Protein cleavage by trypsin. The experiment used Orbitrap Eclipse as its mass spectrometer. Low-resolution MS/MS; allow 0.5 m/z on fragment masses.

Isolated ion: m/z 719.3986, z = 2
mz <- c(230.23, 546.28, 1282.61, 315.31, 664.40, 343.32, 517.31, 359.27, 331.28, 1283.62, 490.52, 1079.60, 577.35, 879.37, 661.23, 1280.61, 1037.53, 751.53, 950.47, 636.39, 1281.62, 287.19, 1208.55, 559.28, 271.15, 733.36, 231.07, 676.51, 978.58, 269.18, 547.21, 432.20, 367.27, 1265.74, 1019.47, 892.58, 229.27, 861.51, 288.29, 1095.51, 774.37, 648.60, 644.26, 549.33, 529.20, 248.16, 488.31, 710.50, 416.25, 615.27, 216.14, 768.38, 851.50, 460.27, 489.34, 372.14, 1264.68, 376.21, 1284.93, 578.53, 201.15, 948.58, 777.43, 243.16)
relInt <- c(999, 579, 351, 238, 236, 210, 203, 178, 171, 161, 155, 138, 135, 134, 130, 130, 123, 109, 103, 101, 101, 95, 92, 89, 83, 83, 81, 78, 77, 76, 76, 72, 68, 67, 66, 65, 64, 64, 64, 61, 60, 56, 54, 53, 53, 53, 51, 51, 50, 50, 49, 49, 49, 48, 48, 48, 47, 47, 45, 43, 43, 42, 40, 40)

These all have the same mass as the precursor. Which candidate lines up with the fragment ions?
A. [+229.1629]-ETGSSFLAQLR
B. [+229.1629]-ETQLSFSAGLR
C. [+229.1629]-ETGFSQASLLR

Chosen: C ([+229.1629]-ETGFSQASLLR). Count of matched b and y ions: 8 for A, 7 for B and 15 for C.

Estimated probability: 0.99
Matched peaks:
| m/z | ion |
|---|---|
| 271.15 | y2-NH3 or y5-H2O++ |
| 331.28 | a1 |
| 359.27 | b1 |
| 432.20 | a2 |
| 460.27 | b2 |
| 488.31 | y4 |
| 517.31 | b3 |
| 559.28 | y5 |
| 636.39 | a4 |
| 664.40 | b4 |
| 710.50 | precursor-H2O++ |
| 733.36 | b5-H2O |
| 751.53 | b5 |
| 774.37 | y7 |
| 851.50 | a6 |
| 861.51 | b6-H2O |
| 879.37 | b6 |
| 950.47 | b7 |
| 978.58 | y9 |
| 1019.47 | b8-H2O |
| 1037.53 | b8 |
| 1079.60 | y10 |